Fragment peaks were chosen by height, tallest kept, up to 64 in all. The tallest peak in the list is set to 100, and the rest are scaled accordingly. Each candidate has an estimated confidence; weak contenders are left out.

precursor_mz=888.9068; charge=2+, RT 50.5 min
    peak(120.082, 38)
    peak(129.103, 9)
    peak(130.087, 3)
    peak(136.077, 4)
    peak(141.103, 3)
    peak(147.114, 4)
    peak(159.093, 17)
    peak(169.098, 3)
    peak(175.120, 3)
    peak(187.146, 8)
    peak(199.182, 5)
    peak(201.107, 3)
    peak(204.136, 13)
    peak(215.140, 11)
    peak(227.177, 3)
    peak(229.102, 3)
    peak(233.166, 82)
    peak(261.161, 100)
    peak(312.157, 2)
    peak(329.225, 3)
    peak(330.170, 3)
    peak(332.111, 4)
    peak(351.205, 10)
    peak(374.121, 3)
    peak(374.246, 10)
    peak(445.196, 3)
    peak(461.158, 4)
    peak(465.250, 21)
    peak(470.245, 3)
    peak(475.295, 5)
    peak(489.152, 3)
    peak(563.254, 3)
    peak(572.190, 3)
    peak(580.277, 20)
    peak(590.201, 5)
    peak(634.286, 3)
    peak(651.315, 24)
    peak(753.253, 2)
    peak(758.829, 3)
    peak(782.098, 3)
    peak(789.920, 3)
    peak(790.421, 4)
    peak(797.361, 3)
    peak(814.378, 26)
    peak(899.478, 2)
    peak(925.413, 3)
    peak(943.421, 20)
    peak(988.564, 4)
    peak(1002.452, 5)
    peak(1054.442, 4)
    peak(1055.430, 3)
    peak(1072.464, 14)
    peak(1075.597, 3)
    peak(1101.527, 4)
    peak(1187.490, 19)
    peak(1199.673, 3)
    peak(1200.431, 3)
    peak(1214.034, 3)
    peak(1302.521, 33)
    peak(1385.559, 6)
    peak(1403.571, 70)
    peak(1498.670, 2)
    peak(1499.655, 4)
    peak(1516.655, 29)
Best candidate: FLITDDEEYADNFGK
Confidence: 0.99
Runners-up: nothing close
Modifications: none; Chemical formula: C80H113N17O29; Monoisotopic mass: 1775.7890 Da; Precursor mass error: +5.6 ppm; Protein: Calreticulin-3 (CALR3, Q96L12); Residues the ladder does not order: F1-L2
Labelled peaks: 147.114 y1, 204.136 y2, 351.205 y3, 465.250 y4, 580.277 y5, 651.315 y6, 814.378 y7, 943.421 y8, 1072.464 y9, 1187.490 y10, 1302.521 y11, 1403.571 y12, 1516.655 y13, 758.829 y13²⁺, 261.161 b2, 374.246 b3, 475.295 b4, 129.103 y1-H2O, 130.087 y1-NH3, 563.254 y5-NH3, 634.286 y6-NH3, 925.413 y8-H2O, 1055.430 y9-NH3, 1385.559 y12-H2O, 233.166 a2, 187.146 int(IT-CO), 199.182 int(LI-CO), 215.140 int(IT), 227.177 int(LI), 312.157 int(ITD-H2O), 330.170 int(ITD), 332.111 int(TDD), 374.121 int(DEE), 445.196 int(ITDD), 461.158 int(TDDE), 489.152 int(DDEE), 120.082 imm. F, 136.077 imm. Y

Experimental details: This one is from Homo sapiens. For these spectra the fragmentation method was HCD.